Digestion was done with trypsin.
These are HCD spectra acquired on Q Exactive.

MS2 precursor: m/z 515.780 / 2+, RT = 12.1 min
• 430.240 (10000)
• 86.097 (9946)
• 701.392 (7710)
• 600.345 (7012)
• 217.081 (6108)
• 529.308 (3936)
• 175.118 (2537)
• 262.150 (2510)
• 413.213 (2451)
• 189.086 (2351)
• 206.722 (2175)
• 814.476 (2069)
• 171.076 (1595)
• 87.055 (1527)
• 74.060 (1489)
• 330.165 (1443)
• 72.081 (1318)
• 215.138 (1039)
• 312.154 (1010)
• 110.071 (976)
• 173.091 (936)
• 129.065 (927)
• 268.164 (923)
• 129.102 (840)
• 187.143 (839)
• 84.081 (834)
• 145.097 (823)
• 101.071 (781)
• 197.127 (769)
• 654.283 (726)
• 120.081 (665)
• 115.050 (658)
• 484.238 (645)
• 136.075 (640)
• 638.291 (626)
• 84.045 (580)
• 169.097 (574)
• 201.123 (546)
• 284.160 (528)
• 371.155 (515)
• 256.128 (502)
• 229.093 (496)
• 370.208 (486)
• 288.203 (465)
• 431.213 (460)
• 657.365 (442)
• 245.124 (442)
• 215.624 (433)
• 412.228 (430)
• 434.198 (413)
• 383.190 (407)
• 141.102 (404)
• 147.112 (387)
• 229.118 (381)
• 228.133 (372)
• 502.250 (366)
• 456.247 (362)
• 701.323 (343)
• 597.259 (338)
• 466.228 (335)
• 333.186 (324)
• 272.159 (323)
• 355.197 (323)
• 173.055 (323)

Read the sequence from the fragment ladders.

Neutral mass 1029.545 Da (precursor m/z 515.780, 2+).

Start at 19.018 (water plus a proton) and follow the y series from the C-terminus:
y1 175.118: +156.100 = R
y2 262.150: +87.032 = S
y3 333.186: +71.036 = A
y4 430.240: +97.054 = P
y5 529.308: +99.068 = V
y6 600.345: +71.037 = A
y7 701.392: +101.047 = T
y8 814.476: +113.084 = L/I
Spacing between the final y ion and MH+: 216.08 = tentatively D + T, or E + S, order unknown

b ladder, starting at 1.007 for a proton, read from the N-terminus:
b2 217.081: +216.074 = tentatively D + T, or E + S, order unknown
b3 330.165: +113.084 = L/I
b4 431.213: +101.048 = T
b5 502.250: +71.037 = A

Reading, N- to C-terminus: (216.074 Da)LTAVPASR (unresolved stretches are given as masses). Each L may be isoleucine.

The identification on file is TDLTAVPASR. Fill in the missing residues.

The gap of 216.074 is TD, calculated 216.075.
The peptide's calculated mass is 1029.545 Da.

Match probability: 99%
Peak identities:
m/z 430.24: y4
m/z 86.10: Imm-L/I
m/z 701.39: y7
m/z 600.35: y6
m/z 217.08: b2
m/z 529.31: y5
m/z 175.12: y1
m/z 262.15: y2
m/z 413.21: y4-NH3
m/z 189.09: a2
m/z 814.48: y8
m/z 74.06: a1
m/z 330.17: b3
m/z 72.08: Imm-V
m/z 215.14: internal-LT
m/z 312.15: b3-H2O
m/z 173.09: internal-TA
m/z 268.16: internal-AVP
m/z 187.14: internal-LT-CO
m/z 145.10: internal-TA-CO
m/z 197.13: internal-VP
m/z 484.24: b5-H2O
m/z 169.10: internal-PA
m/z 201.12: internal-DL-CO
m/z 256.13: internal-PAS
m/z 431.21: b4
m/z 245.12: y2-NH3
m/z 412.23: y4-H2O
m/z 141.10: internal-PA-CO
m/z 229.12: internal-DL
m/z 502.25: b5
m/z 456.25: y9-H2O²⁺
m/z 333.19: y3
m/z 272.16: internal-TAV
m/z 355.20: internal-VPAS